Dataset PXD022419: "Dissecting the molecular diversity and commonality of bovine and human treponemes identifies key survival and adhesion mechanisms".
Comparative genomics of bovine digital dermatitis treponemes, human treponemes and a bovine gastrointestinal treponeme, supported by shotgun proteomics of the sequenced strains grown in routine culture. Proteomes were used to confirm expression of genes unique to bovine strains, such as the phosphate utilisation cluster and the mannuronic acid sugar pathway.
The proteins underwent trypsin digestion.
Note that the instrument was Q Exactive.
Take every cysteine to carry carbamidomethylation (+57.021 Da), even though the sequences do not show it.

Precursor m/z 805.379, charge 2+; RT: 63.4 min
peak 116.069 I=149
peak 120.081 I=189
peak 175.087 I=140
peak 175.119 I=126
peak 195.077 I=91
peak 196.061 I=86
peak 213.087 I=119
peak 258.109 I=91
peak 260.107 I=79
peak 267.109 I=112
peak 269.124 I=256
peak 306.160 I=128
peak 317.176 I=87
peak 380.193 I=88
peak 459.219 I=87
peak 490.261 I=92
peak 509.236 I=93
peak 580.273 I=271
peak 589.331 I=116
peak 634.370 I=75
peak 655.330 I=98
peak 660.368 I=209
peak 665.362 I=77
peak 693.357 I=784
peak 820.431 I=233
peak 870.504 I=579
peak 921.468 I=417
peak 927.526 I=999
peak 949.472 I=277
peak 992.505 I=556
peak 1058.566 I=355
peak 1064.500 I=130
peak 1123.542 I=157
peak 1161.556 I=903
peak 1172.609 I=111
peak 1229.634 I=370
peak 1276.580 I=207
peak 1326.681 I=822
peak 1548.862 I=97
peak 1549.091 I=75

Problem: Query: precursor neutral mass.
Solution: Computed: 1608.743 Da. Method: (m/z − 1.00728) × 2.

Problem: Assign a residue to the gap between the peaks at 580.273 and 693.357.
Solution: They sit 113.084 apart, and that matches leucine or isoleucine (L/I) (residue mass 113.084).

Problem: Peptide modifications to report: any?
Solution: No.

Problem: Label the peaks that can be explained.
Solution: 116.07 = y1, 267.11 = b2, 380.19 = b3, 509.24 = b4, 580.27 = b5, 693.36 = b6, 921.47 = b8, 992.51 = b9, 1123.54 = b10, 213.09 = y2-NH3, 665.36 = a6

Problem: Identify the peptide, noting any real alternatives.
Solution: HEIEALIDAMQENP, probability 99%
Probable co-eluting peptide: FWDPDEGEVVFGGR (2+, m/z 805.37): 175.12 = y1, 634.37 = y6, 820.43 = y8, 949.47 = y9, 1064.50 = y10, 1161.56 = y11, 1276.58 = y12